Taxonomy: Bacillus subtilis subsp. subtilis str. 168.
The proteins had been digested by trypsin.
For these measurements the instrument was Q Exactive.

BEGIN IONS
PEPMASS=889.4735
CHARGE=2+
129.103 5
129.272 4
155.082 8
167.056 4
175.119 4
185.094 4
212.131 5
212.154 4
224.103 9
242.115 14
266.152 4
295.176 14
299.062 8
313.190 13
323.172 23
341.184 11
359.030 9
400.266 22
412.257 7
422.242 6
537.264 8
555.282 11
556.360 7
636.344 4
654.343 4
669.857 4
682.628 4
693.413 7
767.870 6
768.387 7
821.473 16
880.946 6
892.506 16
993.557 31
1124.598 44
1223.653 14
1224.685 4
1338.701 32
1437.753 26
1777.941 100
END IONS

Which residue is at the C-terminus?
It is lysine (K).

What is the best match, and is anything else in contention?
GPSVVDVMTAGAHGVPRK
Reliability: 0.99

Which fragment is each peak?
129.10 y1-H2O
155.08 b2
185.09 internal PS
224.10 b3-H2O
242.12 b3
323.17 b4-H2O
341.18 b4
400.27 y3
422.24 b5-H2O
537.26 b6-H2O
555.28 b6
556.36 y5
636.34 b7-H2O
654.34 b7
669.86 y13++
693.41 y6
821.47 y8
880.95 p-NH3++
892.51 y9
993.56 y10
1124.60 y11
1223.65 y12
1338.70 y13
1437.75 y14
1777.94 p

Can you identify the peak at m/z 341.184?
The ion at m/z 341.184 is b4, corresponding to the first 4 residues (GPSV), charge 1+.

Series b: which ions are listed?
b2, b3, b4, b6 and b7.